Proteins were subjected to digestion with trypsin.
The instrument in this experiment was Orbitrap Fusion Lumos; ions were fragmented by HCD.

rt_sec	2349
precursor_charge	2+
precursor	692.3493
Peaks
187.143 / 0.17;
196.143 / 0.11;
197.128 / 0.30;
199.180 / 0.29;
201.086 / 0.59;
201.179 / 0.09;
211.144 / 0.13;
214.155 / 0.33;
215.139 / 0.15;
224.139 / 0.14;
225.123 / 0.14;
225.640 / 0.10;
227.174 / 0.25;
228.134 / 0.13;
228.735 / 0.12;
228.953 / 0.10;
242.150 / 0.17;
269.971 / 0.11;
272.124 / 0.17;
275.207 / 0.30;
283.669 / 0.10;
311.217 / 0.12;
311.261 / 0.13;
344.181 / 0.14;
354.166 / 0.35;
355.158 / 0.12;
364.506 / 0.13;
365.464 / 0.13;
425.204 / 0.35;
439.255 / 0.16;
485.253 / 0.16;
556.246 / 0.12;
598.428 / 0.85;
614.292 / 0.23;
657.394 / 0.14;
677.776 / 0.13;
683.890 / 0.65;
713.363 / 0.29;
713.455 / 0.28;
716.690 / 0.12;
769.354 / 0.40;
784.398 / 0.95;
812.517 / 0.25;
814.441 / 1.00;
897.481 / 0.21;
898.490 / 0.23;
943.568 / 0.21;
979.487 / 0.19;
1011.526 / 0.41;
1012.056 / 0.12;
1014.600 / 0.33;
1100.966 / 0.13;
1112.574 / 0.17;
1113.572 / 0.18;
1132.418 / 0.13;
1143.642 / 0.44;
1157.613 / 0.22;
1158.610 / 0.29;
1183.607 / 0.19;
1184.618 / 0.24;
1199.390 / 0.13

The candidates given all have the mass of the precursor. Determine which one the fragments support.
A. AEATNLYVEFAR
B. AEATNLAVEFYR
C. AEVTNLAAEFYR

Pick B, AEATNLAVEFYR. In terms of matched b and y ions, the counts are 7 for A, 10 for B and 4 for C.

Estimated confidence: 99%
Ions assigned:
201.086	b2
272.124	b3
355.158	b4-H2O
485.253	y3
614.292	y4
713.363	y5
784.398	y6
897.481	y7
898.490	y7 13C
1011.526	y8
1112.574	y9
1113.572	y9 13C
1183.607	y10
1184.618	y10 13C